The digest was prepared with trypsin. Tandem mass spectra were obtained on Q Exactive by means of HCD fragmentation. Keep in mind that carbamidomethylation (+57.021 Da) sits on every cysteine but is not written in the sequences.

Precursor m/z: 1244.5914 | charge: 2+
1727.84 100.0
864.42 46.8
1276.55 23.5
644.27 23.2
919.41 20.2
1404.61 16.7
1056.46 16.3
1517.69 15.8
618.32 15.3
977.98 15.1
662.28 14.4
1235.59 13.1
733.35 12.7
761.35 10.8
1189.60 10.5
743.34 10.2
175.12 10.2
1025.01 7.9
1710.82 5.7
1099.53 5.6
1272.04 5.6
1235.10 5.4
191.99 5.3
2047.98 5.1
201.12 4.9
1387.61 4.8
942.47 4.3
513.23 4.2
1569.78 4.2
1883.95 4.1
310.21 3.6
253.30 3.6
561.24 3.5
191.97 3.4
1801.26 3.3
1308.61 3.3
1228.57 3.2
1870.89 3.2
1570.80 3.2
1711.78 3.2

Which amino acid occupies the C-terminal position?
Arginine [R].

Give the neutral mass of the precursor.
Computed: 2487.168 Da. Method: (m/z − 1.00728) × 2.

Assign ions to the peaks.
| m/z | ion |
|---|---|
| 175.12 | y1 +R |
| 618.32 | y5 |
| 733.35 | y6 +D |
| 919.41 | y8 +GE |
| 1056.46 | y9 +H |
| 1276.55 | y11 +GY |
| 1404.61 | y12 +Q |
| 1517.69 | y13 +I |
| 1727.84 | y15 +PI |
| 864.42 | y15 2+ |
| 1883.95 | y17 +GV |
| 942.47 | y17 2+ |
| 977.98 | y18 2+ +A |
| 201.12 | b2 +SI |
| 662.28 | b7 |
| 761.35 | b8 +V |
| 1569.78 | b15 |
| 1870.89 | b18 +GED |
| 1710.82 | y15-NH3 |
| 644.27 | b7-H2O |
| 743.34 | b8-H2O |
| 1235.59 | precursor-H2O 2+ |
| 310.21 | internal-VPI |

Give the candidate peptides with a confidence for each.
SIMSDAGVPIIQGYHGEDQSVER [high, 99%]

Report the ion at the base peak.
m/z 1727.84 is labelled y15, which refers to the last 15 residues (PIIQGYHGEDQSVER), charge 1+.

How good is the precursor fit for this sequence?
Error in ppm: -0.7 (calculated m/z 1244.5923).

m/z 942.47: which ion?
Peak m/z 942.47 -> y17 2+: the last 17 residues (GVPIIQGYHGEDQSVER), charge 2+.